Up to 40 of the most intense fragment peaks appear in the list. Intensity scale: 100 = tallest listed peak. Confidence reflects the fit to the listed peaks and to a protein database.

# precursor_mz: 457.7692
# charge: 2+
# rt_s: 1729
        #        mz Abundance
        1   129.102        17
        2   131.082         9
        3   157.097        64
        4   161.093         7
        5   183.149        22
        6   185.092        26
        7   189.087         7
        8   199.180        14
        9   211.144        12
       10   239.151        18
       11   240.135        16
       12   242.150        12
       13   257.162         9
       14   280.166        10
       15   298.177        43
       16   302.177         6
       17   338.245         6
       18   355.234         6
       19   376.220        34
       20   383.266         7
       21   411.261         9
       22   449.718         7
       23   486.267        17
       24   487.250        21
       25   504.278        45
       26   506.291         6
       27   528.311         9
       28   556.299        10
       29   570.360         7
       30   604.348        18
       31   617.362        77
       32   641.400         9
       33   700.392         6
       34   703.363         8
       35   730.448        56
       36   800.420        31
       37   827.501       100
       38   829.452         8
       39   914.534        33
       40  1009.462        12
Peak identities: 161.093 is y2 +AA, 376.220 is y4 +KS, 504.278 is y5 +Q, 617.362 is y6 +I, 730.448 is y7 +L, 827.501 is y8 +P, 185.092 is b2 +SP, 298.177 is b3 +L, 411.261 is b4 +I, 486.267 is y5-H2O, 487.250 is y5-NH3, 280.166 is b3-H2O, 157.097 is a2, 383.266 is a4, 914.534 is parent, 183.149 is int. PL-CO, 211.144 is int. PL, 242.150 is int. IQ, 257.162 is int. QK, 355.234 is int. LIQ
Peptide: SPLIQKSAA, probability 99%
Elemental formula: C40H71N11O13; Error: +0.6 ppm; Share of listed intensity explained: 73%; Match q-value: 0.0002; Neutral mass: 913.524 Da

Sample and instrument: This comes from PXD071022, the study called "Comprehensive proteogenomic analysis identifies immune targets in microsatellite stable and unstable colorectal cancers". The sample is from Homo sapiens. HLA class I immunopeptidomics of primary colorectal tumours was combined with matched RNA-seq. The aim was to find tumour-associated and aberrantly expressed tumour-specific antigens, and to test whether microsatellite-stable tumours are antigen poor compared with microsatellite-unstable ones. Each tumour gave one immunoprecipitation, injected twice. Recorded for this sample: material: primary tumor tissue (colon); clinical group: colorectal adenocarcinoma; extract: HLA class I peptides (W6/32 immunoprecipitation). No protease was added before measurement. Which instrument? Orbitrap Ascend.